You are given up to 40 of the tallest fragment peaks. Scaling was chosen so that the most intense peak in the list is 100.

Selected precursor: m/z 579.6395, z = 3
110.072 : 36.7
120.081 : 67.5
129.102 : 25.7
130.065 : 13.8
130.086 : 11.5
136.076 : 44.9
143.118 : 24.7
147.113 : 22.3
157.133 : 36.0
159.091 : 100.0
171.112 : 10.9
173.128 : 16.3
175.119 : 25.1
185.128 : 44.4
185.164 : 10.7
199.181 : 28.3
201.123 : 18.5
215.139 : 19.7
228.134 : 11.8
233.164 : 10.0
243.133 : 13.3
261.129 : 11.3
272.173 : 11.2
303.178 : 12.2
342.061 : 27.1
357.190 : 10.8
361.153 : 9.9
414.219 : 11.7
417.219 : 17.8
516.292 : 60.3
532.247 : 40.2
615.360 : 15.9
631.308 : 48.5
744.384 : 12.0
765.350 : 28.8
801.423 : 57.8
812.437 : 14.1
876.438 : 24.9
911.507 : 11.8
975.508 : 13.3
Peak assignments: 147.11 [y1] | 975.51 [y10] | 215.14 [b2] | 876.44 [b8] | 129.10 [y1-18] | 130.09 [y1-17] | 744.38 [b7-18] | 136.08 [imm Y]
Match: TLPVYSTNDTTIVAGGK, probability 0.90
Modifications: none | Error: -1.5 ppm | Matched intensity: 17% | Cleavages seen: 4 of 16 | Protein match: Stabilin 2 (stab2, F6P8Y7) | Location: 1081-1097 | Taxon: Danio rerio | Stretches of unproven order: T1-L2, P3-T7, D9-G16

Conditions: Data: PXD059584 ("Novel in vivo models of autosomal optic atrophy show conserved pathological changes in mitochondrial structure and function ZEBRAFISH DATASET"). Sample source (organism): Danio rerio. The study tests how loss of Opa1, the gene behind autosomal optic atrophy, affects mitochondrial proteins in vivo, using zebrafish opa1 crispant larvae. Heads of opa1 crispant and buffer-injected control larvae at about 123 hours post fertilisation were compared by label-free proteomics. Recorded for this sample: material: larval heads. Proteolysis: trypsin. Measured on Q Exactive. Charge deconvolution was applied to those fragments whose charge was readable.